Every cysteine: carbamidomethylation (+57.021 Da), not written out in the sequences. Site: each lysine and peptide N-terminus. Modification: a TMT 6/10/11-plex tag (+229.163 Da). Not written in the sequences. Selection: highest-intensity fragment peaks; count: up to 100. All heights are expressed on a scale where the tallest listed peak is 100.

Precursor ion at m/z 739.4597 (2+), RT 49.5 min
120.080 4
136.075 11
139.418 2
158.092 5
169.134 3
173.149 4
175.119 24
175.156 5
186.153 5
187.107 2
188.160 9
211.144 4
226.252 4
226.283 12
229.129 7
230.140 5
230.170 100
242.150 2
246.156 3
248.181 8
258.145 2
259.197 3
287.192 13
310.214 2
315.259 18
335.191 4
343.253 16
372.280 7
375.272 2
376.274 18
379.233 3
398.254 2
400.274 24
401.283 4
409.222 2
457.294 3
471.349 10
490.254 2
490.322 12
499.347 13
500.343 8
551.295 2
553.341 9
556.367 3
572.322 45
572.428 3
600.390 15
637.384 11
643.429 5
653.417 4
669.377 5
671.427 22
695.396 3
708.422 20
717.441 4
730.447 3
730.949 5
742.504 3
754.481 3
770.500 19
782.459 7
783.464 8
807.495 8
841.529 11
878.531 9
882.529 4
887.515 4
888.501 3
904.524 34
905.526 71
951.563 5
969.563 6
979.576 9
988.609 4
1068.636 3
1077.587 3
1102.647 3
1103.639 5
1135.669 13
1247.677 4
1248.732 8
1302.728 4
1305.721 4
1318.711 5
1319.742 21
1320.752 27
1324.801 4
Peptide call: IGVTAVAFNK
Confidence: 99%
Modifications: only the fixed ones; Chemical formula: C63[13C]8H118N14[15N]2O17; Protein match: ATP synthase peripheral stalk subunit F6, mitochondrial (ATP5PF, P18859); Taxon: Homo sapiens; Specificity: one end was not made by the enzyme
Ions assigned: 120.080: imm. F; 230.170: whole tag; 242.150: int. AVA; 258.145: int. GVT; 315.259: a1; 343.253: b1; 372.280: a2; 376.274: y1; 400.274: b2; 471.349: a3; 490.322: y2; 499.347: b3; 600.390: b4; 637.384: y3; 643.429: a5; 653.417: b5-H2O; 671.427: b5; 708.422: y4; 730.447: parent-H2O++; 730.949: parent-NH3++; 742.504: a6; 770.500: b6; 807.495: y5; 841.529: b7; 878.531: y6; 979.576: y7; 988.609: b8; 1102.647: b9; 1135.669: y9

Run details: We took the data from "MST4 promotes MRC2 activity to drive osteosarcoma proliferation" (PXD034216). The sample was sourced from Homo sapiens. Conditions of this sample: strain: SaOS-2; material: osteosarcoma cells; tmt mix: MST4 overexpression and empty vector control, three replicates each. Protease for the digest: trypsin. The fragmentation method was HCD, and the measurements were made on Orbitrap Fusion.